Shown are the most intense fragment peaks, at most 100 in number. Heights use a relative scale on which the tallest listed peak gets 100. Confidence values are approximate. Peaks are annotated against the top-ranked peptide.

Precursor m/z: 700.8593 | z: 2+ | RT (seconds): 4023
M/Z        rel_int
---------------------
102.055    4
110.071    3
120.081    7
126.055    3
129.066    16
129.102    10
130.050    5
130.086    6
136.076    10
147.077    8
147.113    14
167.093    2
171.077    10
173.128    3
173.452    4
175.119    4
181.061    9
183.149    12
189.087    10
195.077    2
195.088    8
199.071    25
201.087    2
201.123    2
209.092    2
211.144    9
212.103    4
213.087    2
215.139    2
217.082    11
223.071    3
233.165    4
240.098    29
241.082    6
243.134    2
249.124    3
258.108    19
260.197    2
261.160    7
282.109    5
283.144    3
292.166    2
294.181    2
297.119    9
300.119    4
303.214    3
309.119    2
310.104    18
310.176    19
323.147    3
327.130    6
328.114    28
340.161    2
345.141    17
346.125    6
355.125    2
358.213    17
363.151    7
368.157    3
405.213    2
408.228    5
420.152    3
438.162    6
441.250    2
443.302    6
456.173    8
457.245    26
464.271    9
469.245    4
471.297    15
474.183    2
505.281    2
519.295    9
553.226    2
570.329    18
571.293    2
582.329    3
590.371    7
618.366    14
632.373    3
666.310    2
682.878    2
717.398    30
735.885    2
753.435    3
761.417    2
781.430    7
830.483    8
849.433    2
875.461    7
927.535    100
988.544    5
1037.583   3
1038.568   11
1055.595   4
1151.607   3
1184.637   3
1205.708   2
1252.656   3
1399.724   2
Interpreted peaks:
mz,ion
102.055,a1
120.081,imm(F)
129.102,y1-H2O
130.086,y1-NH3
136.076,imm(Y)
147.113,y1
183.149,PI-CO internal
189.087,a2
199.071,b2-H2O
211.144,PI internal
217.082,b2
233.165,IF-CO internal
261.160,IF internal
292.166,y2-H2O
310.176,y2
327.130,SEQ-H2O internal
328.114,b3-H2O
345.141,SEQ internal
346.125,b3
358.213,PIF internal
408.228,FLF internal
456.173,b4-H2O
457.245,y3
464.271,y7 2+
471.297,PIFL internal
474.183,b4
553.226,b5-H2O
570.329,y4
571.293,FLFY internal
618.366,PIFLF internal
666.310,b6-H2O
717.398,y5
781.430,PIFLFY internal
830.483,y6
927.535,y7
1038.568,y8-NH3
1055.595,y8
1184.637,y9
Candidates, best first:
- ESEQPIFLFYK (prob. 0.99)
Modifications: none; Mass error: +1.2 ppm; Backbone bonds with an ion: 9 of 10; Protein match: DNA recombination-mediator protein A (SMUL_2017, A0AA86E2Z8); Organism: Sulfurospirillum multivorans; Order taken from the database: E1-S2
Probably co-isolated: EQGAELAFTYLNESLEKR/3 at m/z 700.02, with y1 175.119, b2 258.108, y2 303.214, y5 632.373, y6 761.417, y7 875.461, y8 988.544, y9 1151.607, y10 1252.656, y11 1399.724

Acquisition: Species listed for the study: Sulfurospirillum multivorans and Sulfurospirillum cavolei NBRC 109482. Sample conditions: material: cells; extract: crude extract, short SDS gel cleanup. Proteolytic enzyme: trypsin. Which instrument and fragmentation? Orbitrap Fusion and HCD.